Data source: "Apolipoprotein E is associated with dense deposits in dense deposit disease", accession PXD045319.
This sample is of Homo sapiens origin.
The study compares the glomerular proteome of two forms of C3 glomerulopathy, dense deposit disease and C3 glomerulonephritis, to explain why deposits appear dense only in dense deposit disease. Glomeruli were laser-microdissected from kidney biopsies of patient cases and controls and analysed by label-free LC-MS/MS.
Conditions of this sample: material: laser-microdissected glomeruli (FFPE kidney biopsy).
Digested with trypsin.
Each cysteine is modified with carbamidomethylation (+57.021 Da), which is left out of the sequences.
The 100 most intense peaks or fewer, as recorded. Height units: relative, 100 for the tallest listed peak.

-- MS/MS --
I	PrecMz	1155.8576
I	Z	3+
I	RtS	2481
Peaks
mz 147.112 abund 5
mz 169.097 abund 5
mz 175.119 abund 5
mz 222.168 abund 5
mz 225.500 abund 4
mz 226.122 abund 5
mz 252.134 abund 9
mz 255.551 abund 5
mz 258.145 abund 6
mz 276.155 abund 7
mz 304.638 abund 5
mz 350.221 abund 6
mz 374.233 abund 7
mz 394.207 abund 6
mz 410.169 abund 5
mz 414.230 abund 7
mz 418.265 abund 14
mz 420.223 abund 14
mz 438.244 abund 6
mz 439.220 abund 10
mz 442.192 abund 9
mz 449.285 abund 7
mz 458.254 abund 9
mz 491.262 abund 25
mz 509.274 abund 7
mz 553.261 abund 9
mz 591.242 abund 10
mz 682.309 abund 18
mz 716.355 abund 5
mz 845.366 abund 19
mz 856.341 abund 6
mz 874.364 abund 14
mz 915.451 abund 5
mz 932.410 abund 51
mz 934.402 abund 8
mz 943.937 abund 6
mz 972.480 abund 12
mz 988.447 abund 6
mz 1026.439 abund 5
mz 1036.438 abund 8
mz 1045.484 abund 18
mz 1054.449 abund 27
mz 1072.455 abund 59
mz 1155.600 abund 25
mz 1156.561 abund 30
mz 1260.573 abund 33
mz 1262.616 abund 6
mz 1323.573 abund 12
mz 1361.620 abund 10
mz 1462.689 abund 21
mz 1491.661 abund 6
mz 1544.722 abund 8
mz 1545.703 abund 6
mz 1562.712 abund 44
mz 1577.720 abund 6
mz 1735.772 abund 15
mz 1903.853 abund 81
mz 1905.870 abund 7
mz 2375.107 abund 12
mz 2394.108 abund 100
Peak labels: 147.112 -> y1 +K; 276.155 -> y2 +E; 439.220 -> y3 +Y; 553.261 -> y4 +N; 682.309 -> y5 +E; 845.366 -> y6 +Y; 932.410 -> y7 +S; 1045.484 -> y8 +L; 1260.573 -> y10 +SQ; 1361.620 -> y11 +T; 1462.689 -> y12 +T; 1577.720 -> y13 +D; 1735.772 -> y15 +GT; 1903.853 -> y17 +PA; 2394.108 -> y23; 226.122 -> b3 +GPA; 591.242 -> b6 +SDY; 874.364 -> b9 +GPE; 1072.455 -> b11 +PT; 1323.573 -> b14 +PPG; 1491.661 -> b16 +PA; 1562.712 -> b17 +A; 258.145 -> y2-H2O; 410.169 -> b5-H2O; 856.341 -> b9-H2O; 1054.449 -> b11-H2O; 1544.722 -> b17-H2O; 169.097 -> int PA; 252.134 -> int PPG; 394.207 -> int PGPAA; 420.223 -> int PPGPA; 442.192 -> int PAGTD; 491.262 -> int PPGPAA
Suggested sequence: GPASDYGPEPTPPGPAAPAGTDTTSQLSYENYEK (0.99)
Modifications: none
Elemental formula: C151H221N37O57
Monoisotopic mass: 3464.5532 Da
Precursor mass error: -0.6 ppm
Protein match: Kin of IRRE-like protein 1 (KIRREL1, Q96J84)
Location: 656-689
Precursor neutral mass: 3464.551 Da